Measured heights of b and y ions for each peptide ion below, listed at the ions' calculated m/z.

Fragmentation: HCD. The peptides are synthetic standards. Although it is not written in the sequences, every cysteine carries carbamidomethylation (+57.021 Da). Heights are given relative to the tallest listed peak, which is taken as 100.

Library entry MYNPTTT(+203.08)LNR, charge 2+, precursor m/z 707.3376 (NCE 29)
[1005.521,100] [y7]
[295.111,40] [b2]
[1119.564,38] [y8]
[409.154,22] [b3]
[908.468,7] [y6]
[706.373,6] [y4]
[807.421,6] [y5]
[175.119,2] [y1]

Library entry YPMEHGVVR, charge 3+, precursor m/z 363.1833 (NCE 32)
[430.277,100] [y4]
[284.172,81] [y5 2+]
[567.336,76] [y5]
[696.379,64] [y6]
[827.419,42] [y7]
[175.119,34] [y1]
[414.213,34] [y7 2+]
[462.740,21] [y8 2+]
[274.187,19] [y2]
[358.147,12] [b6 2+]
[373.256,12] [y3]
[348.693,11] [y6 2+]
[261.123,2] [b2]

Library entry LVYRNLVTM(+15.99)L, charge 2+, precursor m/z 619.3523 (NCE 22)
[858.520,100] [b7]
[380.185,74] [y3]
[279.137,43] [y2]
[959.567,36] [b8]
[553.805,33] [b9 2+]
[1025.545,26] [y8]
[759.451,21] [b6]
[479.253,20] [y4]
[213.160,19] [b2]

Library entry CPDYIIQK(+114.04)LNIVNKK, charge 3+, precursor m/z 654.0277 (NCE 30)
[715.446,100] [y6]
[828.530,68] [y7]
[656.409,67] [y10 2+]
[851.996,63] [y13 2+]
[649.265,62] [b5]
[900.523,59] [y14 2+]
[147.113,51] [y1]
[488.319,41] [y4]
[794.483,39] [y12 2+]
[389.251,38] [y3]
[712.951,36] [y11 2+]
[536.181,35] [b4]
[373.118,30] [b3]
[601.403,27] [y5]
[762.349,27] [b6]
[535.838,24] [y8 2+]
[1070.668,24] [y8]
[599.867,20] [y9 2+]
[275.208,17] [y2]
[258.091,16] [b2]
[1198.727,13] [y9]
[414.769,9] [y7 2+]